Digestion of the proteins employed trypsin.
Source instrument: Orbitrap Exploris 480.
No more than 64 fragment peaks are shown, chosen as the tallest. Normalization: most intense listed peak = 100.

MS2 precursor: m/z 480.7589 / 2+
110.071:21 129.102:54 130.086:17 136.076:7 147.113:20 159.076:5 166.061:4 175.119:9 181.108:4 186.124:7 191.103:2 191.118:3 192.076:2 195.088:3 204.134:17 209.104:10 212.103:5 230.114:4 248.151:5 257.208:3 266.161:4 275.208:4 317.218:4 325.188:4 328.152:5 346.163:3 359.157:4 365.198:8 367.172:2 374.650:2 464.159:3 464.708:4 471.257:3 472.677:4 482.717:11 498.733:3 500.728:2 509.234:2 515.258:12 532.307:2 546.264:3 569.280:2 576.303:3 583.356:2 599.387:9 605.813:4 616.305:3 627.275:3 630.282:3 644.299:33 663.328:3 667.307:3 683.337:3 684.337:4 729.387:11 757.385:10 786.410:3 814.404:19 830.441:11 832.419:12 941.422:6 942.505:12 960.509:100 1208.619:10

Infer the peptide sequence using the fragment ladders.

The precursor sits at m/z 480.7589 with charge 2+, so the neutral mass is 959.503 Da.

y series (read from the C-terminus; start 19.018, water plus a proton):
y1 147.113: +128.095 = K
y2 204.134: +57.021 = G
y3 317.218: +113.084 = L/I
y(n) 832.419: +515.201 = residues left unassigned
MH+ - last y ion: 128.09 = K

Take a proton (1.007) as the start and read the b series from the N-terminus:
b(n) 515.258: +514.251 = residues left unassigned
b(n) 644.299: +129.041 = E
b(n) 757.385: +113.086 = L/I
b(n) 814.404: +57.019 = G
MH+ - H2O - last b ion: 128.10 = K

Between the cleavages of b 515.258 and y 832.419, by the precursor mass: 386.16 = residues left unassigned

Together the steps give K<gap 386.16>ELGK, with each open stretch written as its mass. Read L as L or I.

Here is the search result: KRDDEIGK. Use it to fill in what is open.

Gap 386.16 -> RDD (386.155)
Calculated mass 959.504 Da; observed 959.503 Da.

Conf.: fairly high
Annotated peaks:
y1-H2O 129.10
y1-NH3 130.09
y1 147.11
y2-H2O 186.12
y2 204.13
a2 257.21
y3 317.22
b4 515.26
a5 616.31
b5-NH3 627.28
b5 644.30
a6 729.39
b6 757.39
a7 786.41
b7 814.40
y7 832.42
p 960.51